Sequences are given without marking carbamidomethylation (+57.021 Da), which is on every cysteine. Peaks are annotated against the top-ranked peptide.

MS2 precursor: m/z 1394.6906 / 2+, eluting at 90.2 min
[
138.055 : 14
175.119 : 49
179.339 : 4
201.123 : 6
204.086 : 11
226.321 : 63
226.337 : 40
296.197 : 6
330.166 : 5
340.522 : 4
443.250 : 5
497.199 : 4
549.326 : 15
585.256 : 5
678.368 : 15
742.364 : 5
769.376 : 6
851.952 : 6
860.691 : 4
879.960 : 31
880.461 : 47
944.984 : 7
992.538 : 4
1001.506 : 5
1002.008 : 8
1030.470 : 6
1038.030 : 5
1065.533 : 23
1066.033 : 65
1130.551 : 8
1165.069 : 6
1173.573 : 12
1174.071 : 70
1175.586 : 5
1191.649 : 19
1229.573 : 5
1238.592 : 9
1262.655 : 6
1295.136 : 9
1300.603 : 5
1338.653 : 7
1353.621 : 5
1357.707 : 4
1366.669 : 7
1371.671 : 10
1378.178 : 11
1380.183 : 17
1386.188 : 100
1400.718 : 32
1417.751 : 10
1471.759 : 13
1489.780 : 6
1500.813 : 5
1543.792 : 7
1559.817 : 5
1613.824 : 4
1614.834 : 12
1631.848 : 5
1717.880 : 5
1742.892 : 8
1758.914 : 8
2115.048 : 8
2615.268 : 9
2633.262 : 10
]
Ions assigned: {"y1 +R": 175.119, "y4 +AFR": 549.326, "y5 +E": 678.368, "y10": 1191.649, "y12 +PE": 1417.751, "y14 +AA": 1559.817, "y17 +GAA": 1758.914, "y17^2+": 879.960, "y19^2+ +NE": 1001.506, "y21^2+ +GA": 1065.533, "y23^2+ +SE": 1173.573, "b2 +LS": 201.123, "b4 +LE": 443.250, "b10": 1030.470, "b13 +GAA": 1229.573, "b14 +A": 1300.603, "y12-NH3": 1400.718, "y13-NH3": 1471.759, "y15-NH3": 1613.824, "b3-H2O": 296.197, "b8-H2O": 769.376, "b15-H2O": 1353.621, "prec-NH3^2+": 1386.188, "int SLE": 330.166, "y17^2+ iso1": 880.461, "y19^2+ iso1": 1002.008}
Candidates, best first:
1) LSLESEGANEGAAAAPELSALEEAFRR (prob. 0.90)
Modifications: none
Molecular formula: C118H190N34O44
Calculated mass: 2787.3675 Da
Intensity explained: 48%
Backbone bonds with an ion: 12 of 26
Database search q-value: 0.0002
From protein: Tubulin polymerization-promoting protein (Tppp, D3ZQL7)
Location: 30-56
Neutral mass: 2787.367 Da
Residues whose order the peaks leave open: L1-S2, L3-E4, S5-E6, G7-A8, N9-E10, G11-A13, P16-E17, L18-E22, A24-R26

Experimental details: The biological source of the sample is Rattus norvegicus. Experimental condition: strain: Brown Norway; material: visual cortex. The protease here was trypsin. Tandem mass spectra were obtained on Orbitrap Exploris 480.